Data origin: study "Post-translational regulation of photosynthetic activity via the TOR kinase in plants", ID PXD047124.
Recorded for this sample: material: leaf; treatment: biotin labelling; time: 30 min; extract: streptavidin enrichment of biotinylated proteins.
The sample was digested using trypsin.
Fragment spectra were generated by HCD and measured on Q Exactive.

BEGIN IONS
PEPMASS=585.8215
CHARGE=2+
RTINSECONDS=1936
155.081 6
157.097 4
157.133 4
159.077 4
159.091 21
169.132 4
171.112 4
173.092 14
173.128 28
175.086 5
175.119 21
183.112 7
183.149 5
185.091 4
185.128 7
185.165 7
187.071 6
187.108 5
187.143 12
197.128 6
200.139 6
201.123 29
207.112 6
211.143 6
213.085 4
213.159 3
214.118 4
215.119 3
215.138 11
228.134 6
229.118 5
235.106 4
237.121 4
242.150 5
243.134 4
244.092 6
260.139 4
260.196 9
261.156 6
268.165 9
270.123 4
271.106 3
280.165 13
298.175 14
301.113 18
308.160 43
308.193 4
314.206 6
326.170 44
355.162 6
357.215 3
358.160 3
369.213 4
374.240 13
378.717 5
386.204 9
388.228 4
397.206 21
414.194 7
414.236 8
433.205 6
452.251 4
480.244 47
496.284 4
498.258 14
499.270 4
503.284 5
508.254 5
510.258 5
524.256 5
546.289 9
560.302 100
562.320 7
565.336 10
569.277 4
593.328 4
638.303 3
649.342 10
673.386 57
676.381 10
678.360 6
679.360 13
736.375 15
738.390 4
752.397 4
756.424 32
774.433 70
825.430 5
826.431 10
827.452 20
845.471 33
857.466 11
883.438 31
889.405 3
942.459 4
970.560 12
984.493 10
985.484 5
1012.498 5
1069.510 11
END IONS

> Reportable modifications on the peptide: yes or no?
Yes. Modification(s): cyclisation to pyroglutamate on the N-terminus.

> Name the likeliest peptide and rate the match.
[Gln->pyro-Glu]-QTIATIGENIK
Reliability: confident

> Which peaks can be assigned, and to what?
y2+ 260.196 | y3+ 374.240 | y4+ 503.284 | y5+ 560.302 | y6+ 673.386 | y7+ 774.433 | y8+ 845.471 | b2+ 213.085 | b3+ 326.170 | b4+ 397.206 | b5+ 498.258 | y3-NH3+ 357.215 | y7-H2O+ 756.424 | y7-H2O++ 378.717 | y8-H2O+ 827.452 | y8-H2O++ 414.236 | b3-H2O+ 308.160 | b5-H2O+ 480.244 | b6-H2O+ 593.328 | a2+ 185.091 | a3+ 298.175 | a4+ 369.213 | internal AT-H2O 155.081 | internal IA-CO 157.133 | internal GE-CO 159.077 | internal IG 171.112 | internal AT 173.092 | internal IA 185.128 | internal GE 187.071 | internal TI-CO 187.143 | internal TI-H2O 197.128 | internal NI-CO 200.139 | internal TI 215.138 | internal NI 228.134 | internal EN 244.092 | internal GEN 301.113 | internal IGEN 414.194

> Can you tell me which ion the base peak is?
Assignment for m/z 560.302: y5+, i.e. the last 5 residues (GENIK), charge 1+.

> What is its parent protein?
Elongation factor Ts, mitochondrial (LOC104245598, A0A1U7Y8T5, Nicotiana sylvestris), residues 765 to 775; number of other genes with the same peptide: 3.